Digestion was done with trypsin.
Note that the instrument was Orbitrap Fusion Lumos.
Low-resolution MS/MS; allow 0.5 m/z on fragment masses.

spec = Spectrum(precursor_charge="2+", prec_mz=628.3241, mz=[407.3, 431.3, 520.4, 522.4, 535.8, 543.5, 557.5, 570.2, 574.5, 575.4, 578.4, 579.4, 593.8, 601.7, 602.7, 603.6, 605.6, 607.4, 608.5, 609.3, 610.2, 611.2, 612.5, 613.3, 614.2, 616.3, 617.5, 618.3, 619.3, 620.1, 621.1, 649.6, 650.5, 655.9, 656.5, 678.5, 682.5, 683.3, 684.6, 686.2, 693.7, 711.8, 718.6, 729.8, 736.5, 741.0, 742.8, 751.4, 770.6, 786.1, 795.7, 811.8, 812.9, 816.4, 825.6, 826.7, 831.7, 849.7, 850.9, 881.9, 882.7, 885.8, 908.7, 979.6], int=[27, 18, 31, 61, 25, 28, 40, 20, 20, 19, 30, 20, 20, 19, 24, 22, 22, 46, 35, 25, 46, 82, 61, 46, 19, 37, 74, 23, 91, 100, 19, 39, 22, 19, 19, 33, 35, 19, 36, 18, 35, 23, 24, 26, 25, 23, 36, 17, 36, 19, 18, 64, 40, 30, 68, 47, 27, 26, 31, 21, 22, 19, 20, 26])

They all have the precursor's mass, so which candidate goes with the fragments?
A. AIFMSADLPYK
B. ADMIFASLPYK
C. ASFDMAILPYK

Answer: B, ADMIFASLPYK.

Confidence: secure, 98%
Interpreted peaks: y3 (407.3) | y4 (520.4) | y5 (607.4) | y6 (678.5) | y7 (825.6) | b4 (431.3) | b5 (578.4) | b7 (736.5) | b8 (849.7) | p-H2O^2+ (619.3) | y7 isotope (826.7)